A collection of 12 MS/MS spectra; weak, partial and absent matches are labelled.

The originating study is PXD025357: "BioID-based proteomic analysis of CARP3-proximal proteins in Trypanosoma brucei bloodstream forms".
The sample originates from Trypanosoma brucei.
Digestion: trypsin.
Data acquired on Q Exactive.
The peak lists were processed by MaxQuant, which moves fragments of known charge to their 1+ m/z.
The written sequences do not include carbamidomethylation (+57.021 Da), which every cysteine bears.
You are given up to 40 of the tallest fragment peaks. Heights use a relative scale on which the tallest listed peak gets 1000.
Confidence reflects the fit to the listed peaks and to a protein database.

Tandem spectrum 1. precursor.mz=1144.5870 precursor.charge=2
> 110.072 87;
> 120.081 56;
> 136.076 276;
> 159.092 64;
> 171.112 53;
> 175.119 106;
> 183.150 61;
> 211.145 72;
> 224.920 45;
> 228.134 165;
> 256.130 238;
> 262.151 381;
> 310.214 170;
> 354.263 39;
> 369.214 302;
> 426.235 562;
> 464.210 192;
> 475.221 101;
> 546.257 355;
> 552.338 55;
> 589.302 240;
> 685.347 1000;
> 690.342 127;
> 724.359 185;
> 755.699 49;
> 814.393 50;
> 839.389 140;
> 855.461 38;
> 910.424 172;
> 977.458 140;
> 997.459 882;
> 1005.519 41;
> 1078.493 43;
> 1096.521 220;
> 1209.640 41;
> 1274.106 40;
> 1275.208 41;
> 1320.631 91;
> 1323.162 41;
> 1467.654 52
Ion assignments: immonium Y (136.076), y1 (175.119), internal-PIV (310.214), b4 (475.221), b5 (546.257), internal-PIVIE (552.338), y6 (685.347), y7 (814.393), b8 (855.461), y8 (977.458), y9 (1078.493), y11 (1320.631)
Best hit: [-17.0265]-QVTYAPIVIELTYEPPVCGR
Probability: 0.90
Mass error: +1.6 ppm; Bond coverage: 9 of 19

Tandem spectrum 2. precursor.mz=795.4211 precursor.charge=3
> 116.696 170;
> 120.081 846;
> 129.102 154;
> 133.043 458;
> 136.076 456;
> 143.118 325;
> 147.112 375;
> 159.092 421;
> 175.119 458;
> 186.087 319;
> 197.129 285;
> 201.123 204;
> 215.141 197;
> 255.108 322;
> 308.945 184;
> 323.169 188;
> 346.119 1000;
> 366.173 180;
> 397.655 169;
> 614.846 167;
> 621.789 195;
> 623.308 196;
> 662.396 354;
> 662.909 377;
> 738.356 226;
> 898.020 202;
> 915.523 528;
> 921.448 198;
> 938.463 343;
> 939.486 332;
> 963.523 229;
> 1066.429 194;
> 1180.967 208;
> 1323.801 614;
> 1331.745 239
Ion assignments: immonium C(cam) (133.043), y1 (175.119), b2 (186.087), b3 (346.119), y8 (915.523), y18++ (963.523), y12 (1323.801)
Best hit: ANCIDSTLDAPVVIAAELDKLR
Probability: 0.90
Mass error: -0.1 ppm; Bond coverage: 6 of 21

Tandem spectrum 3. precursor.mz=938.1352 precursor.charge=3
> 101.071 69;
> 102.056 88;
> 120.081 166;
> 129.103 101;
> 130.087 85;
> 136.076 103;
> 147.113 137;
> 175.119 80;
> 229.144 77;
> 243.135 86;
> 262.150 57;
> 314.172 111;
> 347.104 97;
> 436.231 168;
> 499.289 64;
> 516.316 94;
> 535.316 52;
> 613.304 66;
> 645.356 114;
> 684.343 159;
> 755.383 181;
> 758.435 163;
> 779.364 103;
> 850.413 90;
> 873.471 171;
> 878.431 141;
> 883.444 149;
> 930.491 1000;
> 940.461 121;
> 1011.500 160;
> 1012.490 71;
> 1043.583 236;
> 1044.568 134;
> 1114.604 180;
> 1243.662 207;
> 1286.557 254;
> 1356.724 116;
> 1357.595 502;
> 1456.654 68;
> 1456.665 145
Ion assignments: immonium Q (101.071), immonium E (102.056), y1-H2O (129.103), y1-NH3 (130.087), y1 (147.113), internal-LE (243.135), internal-LEA (314.172), internal-ACD (347.104), y4-NH3 (499.289), y4 (516.316), b5 (613.304), y5 (645.356), b6 (684.343), b7 (755.383), y6 (758.435), y7 (873.471), b8 (883.444), y8 (930.491), b9 (940.461), b10 (1011.500), y9 (1043.583), y10 (1114.604), y11 (1243.662), b12 (1286.557), b13 (1357.595), b14 (1456.665)
Best hit: RQEQAAAQGACDAVLEALGDLEQQLK
Probability: 0.99
Mass error: +0.6 ppm; Bond coverage: 18 of 25

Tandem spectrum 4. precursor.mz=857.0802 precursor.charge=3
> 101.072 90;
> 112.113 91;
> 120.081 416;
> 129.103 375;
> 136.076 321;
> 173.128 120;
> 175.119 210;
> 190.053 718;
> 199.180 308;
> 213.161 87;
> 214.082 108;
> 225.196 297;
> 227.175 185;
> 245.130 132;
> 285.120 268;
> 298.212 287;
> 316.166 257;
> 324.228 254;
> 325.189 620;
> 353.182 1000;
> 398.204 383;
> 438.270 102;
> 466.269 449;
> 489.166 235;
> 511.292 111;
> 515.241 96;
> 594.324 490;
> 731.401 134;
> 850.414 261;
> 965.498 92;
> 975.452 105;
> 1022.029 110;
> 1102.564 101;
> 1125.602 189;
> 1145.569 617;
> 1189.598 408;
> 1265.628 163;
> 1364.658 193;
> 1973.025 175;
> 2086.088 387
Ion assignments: immonium Q (101.072), y1-H2O (129.103), immonium Y (136.076), b1 (190.053), b4-H2O (489.166), y9 (1102.564), y10 (1265.628)
Best hit: [+42.0106]-M[+15.9949]ETSIGLTGEQVYGDLYHAWLK
Probability: 0.60

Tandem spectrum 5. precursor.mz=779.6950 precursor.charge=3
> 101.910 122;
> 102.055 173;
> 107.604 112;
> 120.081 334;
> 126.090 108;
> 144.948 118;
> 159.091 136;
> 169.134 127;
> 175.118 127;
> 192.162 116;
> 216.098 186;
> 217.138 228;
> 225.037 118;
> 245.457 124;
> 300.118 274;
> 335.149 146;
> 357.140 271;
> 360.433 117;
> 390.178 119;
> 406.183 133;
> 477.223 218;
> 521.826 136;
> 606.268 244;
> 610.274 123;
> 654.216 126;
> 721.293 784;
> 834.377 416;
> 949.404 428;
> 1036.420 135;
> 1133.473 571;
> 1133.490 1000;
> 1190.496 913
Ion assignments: immonium E (102.055), immonium F (120.081), y1 (175.118), a2 (217.138), internal-PSD (300.118), y2 (335.149), internal-GPSD (357.140), y3 (406.183), y4 (477.223), y5 (606.268), y6 (721.293), y7 (834.377), y8 (949.404), y10 (1133.490)
Best hit: IMGLEDFVEIGPSDLDEAACR
Probability: 0.99
Mass error: -1.4 ppm; Bond coverage: 9 of 20

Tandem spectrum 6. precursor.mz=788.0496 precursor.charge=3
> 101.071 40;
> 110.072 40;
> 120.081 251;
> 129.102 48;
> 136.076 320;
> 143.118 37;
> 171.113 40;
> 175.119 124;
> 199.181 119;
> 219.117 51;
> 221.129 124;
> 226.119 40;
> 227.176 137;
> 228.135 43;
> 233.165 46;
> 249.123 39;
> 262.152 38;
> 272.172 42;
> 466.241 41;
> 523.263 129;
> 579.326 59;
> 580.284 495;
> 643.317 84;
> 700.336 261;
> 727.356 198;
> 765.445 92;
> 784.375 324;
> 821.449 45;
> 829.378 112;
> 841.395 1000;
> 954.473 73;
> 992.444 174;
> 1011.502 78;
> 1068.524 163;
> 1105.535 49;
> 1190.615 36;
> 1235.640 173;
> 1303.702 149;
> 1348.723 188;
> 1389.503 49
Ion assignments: immonium Q (101.071), a2 (129.102), immonium Y (136.076), y1 (175.119), b3-H2O (226.119), y5 (643.317), y6 (700.336), b8 (727.356), y7 (829.378), y8 (992.444), y18++ (1011.502), y9 (1105.535)
Best hit: VGSPETGVICASVLYEGPQNER
Probability: 0.90
Mass error: -0.0 ppm; Bond coverage: 8 of 21

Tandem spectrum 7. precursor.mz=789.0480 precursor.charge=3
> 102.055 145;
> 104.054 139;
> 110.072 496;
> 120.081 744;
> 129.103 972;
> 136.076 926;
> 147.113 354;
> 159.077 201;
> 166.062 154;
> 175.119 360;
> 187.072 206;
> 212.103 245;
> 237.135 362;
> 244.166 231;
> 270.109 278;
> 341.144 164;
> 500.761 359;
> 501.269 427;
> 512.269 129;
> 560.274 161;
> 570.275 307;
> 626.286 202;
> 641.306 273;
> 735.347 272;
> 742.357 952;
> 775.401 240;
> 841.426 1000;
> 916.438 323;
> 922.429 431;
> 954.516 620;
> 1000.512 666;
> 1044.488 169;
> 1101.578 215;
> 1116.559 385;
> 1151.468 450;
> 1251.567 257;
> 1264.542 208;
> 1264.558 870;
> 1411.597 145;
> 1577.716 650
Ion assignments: immonium E (102.055), immonium H (110.072), immonium F (120.081), internal-AS (159.077), y1 (175.119), y5 (570.275), y6 (641.306), y7 (742.357), y8 (841.426), y9 (954.516), y10 (1101.578), b10 (1151.468), b11 (1264.558), b12 (1411.597)
Best hit: RSFSNENSDNLFIVTASHGNR
Probability: 0.90
Mass error: +0.6 ppm; Bond coverage: 8 of 20

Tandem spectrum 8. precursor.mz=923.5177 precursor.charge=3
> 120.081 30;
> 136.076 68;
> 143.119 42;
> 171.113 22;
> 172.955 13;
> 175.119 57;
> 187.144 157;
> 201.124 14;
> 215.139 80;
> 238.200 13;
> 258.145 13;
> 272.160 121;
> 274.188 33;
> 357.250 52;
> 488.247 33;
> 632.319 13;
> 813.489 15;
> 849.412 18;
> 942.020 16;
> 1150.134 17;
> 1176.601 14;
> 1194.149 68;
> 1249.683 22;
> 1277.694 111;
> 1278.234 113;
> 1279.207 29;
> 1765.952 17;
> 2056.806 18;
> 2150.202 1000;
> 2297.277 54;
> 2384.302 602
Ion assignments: immonium F (120.081), internal-LG-CO (143.119), internal-LG (171.113), y1 (175.119), a2 (187.144), internal-IS (201.124), b2 (215.139), internal-GIS (258.145), b3 (272.160), y7 (813.489), y17++ (942.020), y24++ (1277.694), y20 (2150.202), y21 (2297.277), b23 (2384.302)
Best hit: TLGISFPAVMVSALLSRPDSELVPIR
Probability: 0.90
Mass error: +0.2 ppm; Bond coverage: 8 of 25

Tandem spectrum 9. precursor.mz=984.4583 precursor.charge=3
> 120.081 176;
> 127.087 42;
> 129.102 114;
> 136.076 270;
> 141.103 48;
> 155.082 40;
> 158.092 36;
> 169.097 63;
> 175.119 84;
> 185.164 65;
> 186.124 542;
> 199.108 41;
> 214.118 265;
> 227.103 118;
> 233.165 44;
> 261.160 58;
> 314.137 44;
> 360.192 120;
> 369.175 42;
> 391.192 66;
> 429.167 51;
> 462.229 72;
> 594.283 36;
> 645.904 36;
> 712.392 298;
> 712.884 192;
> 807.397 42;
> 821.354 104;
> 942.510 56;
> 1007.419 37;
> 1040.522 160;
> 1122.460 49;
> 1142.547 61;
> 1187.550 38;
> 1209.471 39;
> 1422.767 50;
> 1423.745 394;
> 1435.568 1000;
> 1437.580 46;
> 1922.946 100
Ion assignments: immonium Y (136.076), y1-NH3 (158.092), y1 (175.119), a2 (185.164), internal-AAA (214.118), y3 (391.192), y4 (462.229), y8 (821.354), y10 (1007.419), b11 (1040.522), y12 (1209.471), y14 (1435.568)
Best hit: LVEGALGEDGVYLTVPESDGEGCAAASER
Probability: 0.90
Mass error: +1.0 ppm; Bond coverage: 8 of 28

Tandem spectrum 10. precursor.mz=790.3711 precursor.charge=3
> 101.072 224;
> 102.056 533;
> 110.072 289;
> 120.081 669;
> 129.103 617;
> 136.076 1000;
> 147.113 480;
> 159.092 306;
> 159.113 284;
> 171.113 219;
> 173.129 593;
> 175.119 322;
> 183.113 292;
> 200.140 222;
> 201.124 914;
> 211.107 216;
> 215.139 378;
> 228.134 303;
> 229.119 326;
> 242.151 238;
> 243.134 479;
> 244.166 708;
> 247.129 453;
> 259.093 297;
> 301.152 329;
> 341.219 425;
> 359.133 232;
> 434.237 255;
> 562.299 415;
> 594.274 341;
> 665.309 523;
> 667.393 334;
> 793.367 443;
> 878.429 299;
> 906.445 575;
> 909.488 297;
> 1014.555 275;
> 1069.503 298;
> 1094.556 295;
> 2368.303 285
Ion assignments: immonium Q (101.072), a1 (102.056), y1-H2O (129.103), immonium Y (136.076), y1 (147.113), immonium W (159.092), a2 (201.124), b2-H2O (211.107), b2 (229.119), internal-AAV (242.151), y3 (434.237), y4 (594.274), y5 (665.309), y6 (793.367), y7 (906.445), y8 (1069.503)
Best hit: EVEELEAAVENSYLQACWTK
Probability: 0.90
Mass error: +0.9 ppm; Bond coverage: 8 of 19

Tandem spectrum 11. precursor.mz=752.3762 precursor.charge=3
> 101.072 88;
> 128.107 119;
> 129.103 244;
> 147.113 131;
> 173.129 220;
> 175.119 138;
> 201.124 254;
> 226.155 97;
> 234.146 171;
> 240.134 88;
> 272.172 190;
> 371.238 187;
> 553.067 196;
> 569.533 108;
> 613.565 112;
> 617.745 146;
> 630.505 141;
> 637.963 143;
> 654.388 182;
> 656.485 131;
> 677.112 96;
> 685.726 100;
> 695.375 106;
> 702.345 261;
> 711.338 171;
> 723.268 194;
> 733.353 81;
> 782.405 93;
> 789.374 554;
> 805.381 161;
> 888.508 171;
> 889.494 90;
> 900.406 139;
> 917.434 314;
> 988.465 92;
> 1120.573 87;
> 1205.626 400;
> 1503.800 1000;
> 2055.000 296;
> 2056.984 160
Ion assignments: immonium Q (101.072), a2 (173.129), y1 (175.119), b2 (201.124), y2 (272.172), y3 (371.238), y6 (702.345), y7 (789.374), y8-NH3 (900.406), y8 (917.434), y9 (988.465), y20 (2055.000)
Best hit: VTPSSPKPTSPSTAQSSEDVPR
Probability: 0.90
Mass error: -0.4 ppm; Bond coverage: 8 of 21

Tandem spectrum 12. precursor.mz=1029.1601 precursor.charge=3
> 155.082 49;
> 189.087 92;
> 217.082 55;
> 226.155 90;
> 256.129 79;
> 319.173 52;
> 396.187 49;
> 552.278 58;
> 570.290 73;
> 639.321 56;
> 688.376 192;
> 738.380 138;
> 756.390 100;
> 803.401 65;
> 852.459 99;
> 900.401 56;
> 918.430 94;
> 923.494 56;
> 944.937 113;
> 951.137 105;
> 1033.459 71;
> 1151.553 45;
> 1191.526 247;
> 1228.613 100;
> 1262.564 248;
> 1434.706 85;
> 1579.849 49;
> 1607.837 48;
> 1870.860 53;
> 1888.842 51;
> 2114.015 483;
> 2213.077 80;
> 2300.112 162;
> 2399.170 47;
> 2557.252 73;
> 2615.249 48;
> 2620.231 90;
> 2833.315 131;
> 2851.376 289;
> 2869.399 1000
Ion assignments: internal-PG (155.082), a2 (189.087), b2 (217.082), internal-PK (226.155), internal-PGT (256.129), y3 (319.173), b14-NH3++ (639.321), y7 (688.376), y8 (803.401), y9 (918.430), y20++ (944.937), y10 (1033.459), y12 (1191.526), y26++ (1228.613), y13 (1262.564), y20-H2O (1870.860), y22 (2114.015), y23 (2213.077), y24 (2300.112), y25 (2399.170), y27 (2557.252), y31-H2O (2851.376), y31 (2869.399)
Best hit: SEPGTGTGVSVPKPNTTGGVAGTDDDGLQAGSR
Probability: 0.90
Mass error: -0.4 ppm; Bond coverage: 15 of 32